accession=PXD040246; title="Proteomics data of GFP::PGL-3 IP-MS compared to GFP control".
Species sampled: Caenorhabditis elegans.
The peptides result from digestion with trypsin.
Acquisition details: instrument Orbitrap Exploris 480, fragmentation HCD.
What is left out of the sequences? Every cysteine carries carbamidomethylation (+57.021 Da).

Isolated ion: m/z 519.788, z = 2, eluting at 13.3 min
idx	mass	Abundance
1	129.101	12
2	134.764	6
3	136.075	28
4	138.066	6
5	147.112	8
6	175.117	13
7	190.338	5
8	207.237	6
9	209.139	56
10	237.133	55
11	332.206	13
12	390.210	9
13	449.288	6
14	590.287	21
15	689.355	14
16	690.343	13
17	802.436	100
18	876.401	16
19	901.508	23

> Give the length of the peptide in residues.
10 residues in total.

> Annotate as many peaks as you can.
175.117: y(1)
390.210: y(4)
590.287: y(6)
689.355: y(7)
802.436: y(8)
901.508: y(9)
237.133: b(2)
449.288: b(4)
332.206: b(3)-H2O
209.139: a(2)

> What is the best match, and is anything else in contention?
HVLVAEGSAR
ID confidence: confident, 99%